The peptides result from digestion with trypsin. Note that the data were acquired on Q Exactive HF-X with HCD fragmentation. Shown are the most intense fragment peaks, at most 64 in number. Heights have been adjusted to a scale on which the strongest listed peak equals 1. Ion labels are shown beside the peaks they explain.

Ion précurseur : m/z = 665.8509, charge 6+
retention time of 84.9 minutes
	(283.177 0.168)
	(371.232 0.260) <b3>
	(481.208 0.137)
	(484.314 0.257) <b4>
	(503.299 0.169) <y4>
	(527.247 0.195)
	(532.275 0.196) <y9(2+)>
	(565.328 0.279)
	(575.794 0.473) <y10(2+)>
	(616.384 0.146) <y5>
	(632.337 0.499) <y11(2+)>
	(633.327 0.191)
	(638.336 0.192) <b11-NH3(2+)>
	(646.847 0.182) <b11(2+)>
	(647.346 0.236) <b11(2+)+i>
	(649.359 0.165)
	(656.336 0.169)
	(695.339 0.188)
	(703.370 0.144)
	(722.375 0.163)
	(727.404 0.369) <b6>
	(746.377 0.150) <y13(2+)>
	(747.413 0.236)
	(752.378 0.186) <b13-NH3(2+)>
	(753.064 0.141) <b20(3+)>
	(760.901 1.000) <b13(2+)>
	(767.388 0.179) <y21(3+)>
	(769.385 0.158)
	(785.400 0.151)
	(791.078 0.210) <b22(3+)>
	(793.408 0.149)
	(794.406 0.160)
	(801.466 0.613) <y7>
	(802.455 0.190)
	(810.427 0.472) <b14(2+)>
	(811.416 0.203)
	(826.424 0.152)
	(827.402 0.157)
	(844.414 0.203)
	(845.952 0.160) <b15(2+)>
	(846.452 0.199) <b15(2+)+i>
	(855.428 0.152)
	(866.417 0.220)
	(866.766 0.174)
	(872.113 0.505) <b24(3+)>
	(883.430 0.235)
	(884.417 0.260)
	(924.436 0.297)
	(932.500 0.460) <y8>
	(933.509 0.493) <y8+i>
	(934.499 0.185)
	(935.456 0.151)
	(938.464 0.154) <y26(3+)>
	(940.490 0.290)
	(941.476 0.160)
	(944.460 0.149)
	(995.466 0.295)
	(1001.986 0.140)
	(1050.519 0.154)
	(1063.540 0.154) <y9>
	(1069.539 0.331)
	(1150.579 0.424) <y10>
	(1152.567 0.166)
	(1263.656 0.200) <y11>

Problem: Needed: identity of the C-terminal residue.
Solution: K = lysine.

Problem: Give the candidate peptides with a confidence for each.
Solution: KEIIQDVTLHDLDVANARPQGGQDILSMMGQLMKPK
Certainty: 0.99

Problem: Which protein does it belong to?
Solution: RuvB-like 1 (Ruvbl1, P60122), residues 232 to 267.

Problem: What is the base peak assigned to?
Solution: The peak at m/z 760.901 belongs to b13(2+), i.e. the first 13 residues (KEIIQDVTLHDLD), charge 2+.

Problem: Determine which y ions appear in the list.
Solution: y4, y5, y7, y8, y9, y10, y11, y13, y21 and y26.